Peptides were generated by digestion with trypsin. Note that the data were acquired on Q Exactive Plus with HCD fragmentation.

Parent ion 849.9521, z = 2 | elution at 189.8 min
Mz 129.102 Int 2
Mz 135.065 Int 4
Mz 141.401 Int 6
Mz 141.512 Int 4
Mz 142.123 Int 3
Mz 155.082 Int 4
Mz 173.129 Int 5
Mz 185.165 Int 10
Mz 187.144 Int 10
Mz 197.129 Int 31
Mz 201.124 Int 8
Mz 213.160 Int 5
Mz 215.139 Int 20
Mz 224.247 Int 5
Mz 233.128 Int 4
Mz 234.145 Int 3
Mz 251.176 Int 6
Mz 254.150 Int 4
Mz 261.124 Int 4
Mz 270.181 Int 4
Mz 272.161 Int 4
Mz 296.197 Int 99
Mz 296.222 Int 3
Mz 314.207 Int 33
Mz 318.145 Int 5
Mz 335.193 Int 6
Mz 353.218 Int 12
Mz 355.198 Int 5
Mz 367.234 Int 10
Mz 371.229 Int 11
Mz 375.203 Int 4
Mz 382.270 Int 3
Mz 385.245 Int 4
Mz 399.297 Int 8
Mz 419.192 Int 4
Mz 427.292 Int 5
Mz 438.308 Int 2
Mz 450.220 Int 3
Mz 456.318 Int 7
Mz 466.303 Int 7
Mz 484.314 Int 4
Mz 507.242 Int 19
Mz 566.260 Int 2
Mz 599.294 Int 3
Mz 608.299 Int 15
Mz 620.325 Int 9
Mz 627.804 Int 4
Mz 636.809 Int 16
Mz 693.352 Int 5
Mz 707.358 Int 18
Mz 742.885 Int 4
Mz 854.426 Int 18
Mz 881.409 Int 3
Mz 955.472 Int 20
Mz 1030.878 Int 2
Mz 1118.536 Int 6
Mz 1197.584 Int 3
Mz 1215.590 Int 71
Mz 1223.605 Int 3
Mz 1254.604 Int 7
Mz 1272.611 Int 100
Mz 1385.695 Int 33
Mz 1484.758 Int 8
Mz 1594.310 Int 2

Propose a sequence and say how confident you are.
ITVLGPYTFSIGDTSK
Confidence: secure
Competing matches: -

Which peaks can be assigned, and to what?
234.145 (y2); 335.193 (y3); 450.220 (y4); 507.242 (y5); 620.325 (y6); 707.358 (y7); 854.426 (y8); 955.472 (y9); 1118.536 (y10); 1215.590 (y11); 608.299 (y11^2); 1272.611 (y12); 636.809 (y12^2); 1385.695 (y13); 693.352 (y13^2); 1484.758 (y14); 742.885 (y14^2); 215.139 (b2); 314.207 (b3); 427.292 (b4); 484.314 (b5); 129.102 (y1-18); 1197.584 (y11-18); 599.294 (y11-18^2); 1254.604 (y12-18); 627.804 (y12-18^2); 197.129 (b2-18); 296.197 (b3-18); 466.303 (b5-18); 187.144 (a2); 399.297 (a4); 456.318 (a5); 155.082 (int GP); 173.129 (int TV-28); 185.165 (int VL-28); 201.124 (int TV); 213.160 (int VL); 233.128 (int PY-28); 261.124 (int PY); 270.181 (int VLG); 318.145 (int GPY); 367.234 (int VLGP); 371.229 (int TVLG); 419.192 (int GPYT)